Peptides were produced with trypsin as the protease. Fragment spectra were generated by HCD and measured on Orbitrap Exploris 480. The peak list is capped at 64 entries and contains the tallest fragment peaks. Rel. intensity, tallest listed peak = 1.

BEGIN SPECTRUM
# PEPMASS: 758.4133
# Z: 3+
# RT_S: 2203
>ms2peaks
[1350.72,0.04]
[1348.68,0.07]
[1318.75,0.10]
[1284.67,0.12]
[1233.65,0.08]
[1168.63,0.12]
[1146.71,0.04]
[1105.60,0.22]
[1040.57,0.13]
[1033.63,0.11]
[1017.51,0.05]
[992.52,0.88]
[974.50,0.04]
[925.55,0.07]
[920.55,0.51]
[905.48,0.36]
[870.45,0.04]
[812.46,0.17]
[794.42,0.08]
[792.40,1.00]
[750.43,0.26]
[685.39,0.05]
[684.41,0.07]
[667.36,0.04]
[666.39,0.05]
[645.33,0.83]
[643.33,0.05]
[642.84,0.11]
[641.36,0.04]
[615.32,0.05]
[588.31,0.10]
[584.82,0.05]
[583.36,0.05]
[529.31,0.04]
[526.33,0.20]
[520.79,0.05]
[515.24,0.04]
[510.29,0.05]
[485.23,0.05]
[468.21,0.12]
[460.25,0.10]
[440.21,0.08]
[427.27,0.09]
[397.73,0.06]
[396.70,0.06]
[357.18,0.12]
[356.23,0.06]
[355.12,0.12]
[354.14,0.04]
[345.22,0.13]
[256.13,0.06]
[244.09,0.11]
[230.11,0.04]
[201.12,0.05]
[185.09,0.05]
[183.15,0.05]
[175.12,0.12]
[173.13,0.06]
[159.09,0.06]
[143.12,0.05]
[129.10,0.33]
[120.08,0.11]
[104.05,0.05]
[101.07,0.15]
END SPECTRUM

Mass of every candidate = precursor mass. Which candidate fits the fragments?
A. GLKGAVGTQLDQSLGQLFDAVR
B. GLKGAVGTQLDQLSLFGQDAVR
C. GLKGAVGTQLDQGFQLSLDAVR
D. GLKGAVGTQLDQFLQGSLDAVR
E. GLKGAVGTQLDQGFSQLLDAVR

Option: B; peptide: GLKGAVGTQLDQLSLFGQDAVR.

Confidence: 99%
Fragment annotation: 101.07 (imm Q), 120.08 (imm F), 143.12 (a2), 173.13 (int. LS-28), 175.12 (y1), 201.12 (int. LS), 230.11 (int. TQ), 244.09 (int. DQ), 345.22 (y3), 356.23 (b4), 357.18 (int. QLD), 396.70 (y7^2), 397.73 (b9-18^2), 427.27 (b5), 460.25 (y4), 485.23 (int. QLDQ), 520.79 (b11^2), 526.33 (b6), 583.36 (b7), 584.82 (b12^2), 588.31 (y5), 641.36 (b13^2), 645.33 (y6), 666.39 (b8-18), 684.41 (b8), 792.40 (y7), 812.46 (b9), 905.48 (y8), 925.55 (b10), 974.50 (y9-18), 992.52 (y9), 1040.57 (b11), 1105.60 (y10), 1168.63 (b12), 1233.65 (y11), 1348.68 (y12)